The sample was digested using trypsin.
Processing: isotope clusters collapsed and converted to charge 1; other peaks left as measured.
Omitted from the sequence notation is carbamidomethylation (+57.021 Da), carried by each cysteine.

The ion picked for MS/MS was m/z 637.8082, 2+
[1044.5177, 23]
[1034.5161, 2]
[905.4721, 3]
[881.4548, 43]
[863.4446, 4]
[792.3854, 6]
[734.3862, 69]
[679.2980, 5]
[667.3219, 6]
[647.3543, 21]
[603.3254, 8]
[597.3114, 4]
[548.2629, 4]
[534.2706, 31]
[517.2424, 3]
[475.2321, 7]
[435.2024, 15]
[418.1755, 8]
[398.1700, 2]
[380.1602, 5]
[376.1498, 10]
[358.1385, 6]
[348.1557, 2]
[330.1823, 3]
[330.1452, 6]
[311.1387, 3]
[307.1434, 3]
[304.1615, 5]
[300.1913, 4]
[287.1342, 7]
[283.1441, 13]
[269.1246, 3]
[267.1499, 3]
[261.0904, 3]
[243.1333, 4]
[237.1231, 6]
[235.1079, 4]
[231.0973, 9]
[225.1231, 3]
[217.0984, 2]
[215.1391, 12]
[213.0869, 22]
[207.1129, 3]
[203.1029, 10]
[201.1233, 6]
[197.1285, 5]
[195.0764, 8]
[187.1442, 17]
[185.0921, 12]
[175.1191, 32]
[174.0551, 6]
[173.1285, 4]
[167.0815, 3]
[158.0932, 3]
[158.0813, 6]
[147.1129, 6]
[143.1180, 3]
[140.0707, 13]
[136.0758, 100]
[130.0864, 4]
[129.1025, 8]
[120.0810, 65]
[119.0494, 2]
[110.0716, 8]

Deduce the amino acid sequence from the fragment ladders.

The neutral mass calculated from the precursor m/z 637.8082 and charge 2+ is 1273.602 Da.

y series (read from the C-terminus; start 19.018, water plus a proton):
y1 175.1191: +156.1013 = R
y2 304.1615: +129.0424 = E
y3 435.2024: +131.0409 = M
y4 534.2706: +99.0682 = V
y5 647.3543: +113.0837 = L/I
y6 734.3862: +87.0319 = S
y7 881.4548: +147.0686 = F
y8 1044.5177: +163.0629 = Y
Between the last y ion and the whole peptide (MH+): 230.09 = a gap (could be E + T, or M + V, in either order)

That gives [230.09 Da]YFSLVMER; these steps do not settle the rest. L is written for L/I.

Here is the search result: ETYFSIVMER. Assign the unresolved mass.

ET accounts for the 230.09 gap (calc. 230.090).
Total: 1273.601 Da calculated, 1273.602 Da from the precursor.

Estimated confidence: confident
Fragment assignments: 120.0810 immonium F, 136.0758 immonium Y, 158.0932 y1-NH3, 173.1285 internal SI-CO, 175.1191 y1, 201.1233 internal SI, 203.1029 a2, 207.1129 internal FS-CO, 213.0869 b2-H2O, 217.0984 internal FS-H2O, 231.0973 b2, 235.1079 internal FS, 261.0904 internal ME, 283.1441 internal YF-CO, 287.1342 y2-NH3, 300.1913 internal SIV, 304.1615 y2, 311.1387 internal YF, 376.1498 b3-H2O, 380.1602 internal YFS-H2O, 398.1700 internal YFS, 418.1755 y3-NH3, 435.2024 y3, 517.2424 y4-NH3, 534.2706 y4, 647.3543 y5, 734.3862 y6, 863.4446 y7-H2O, 881.4548 y7, 1044.5177 y8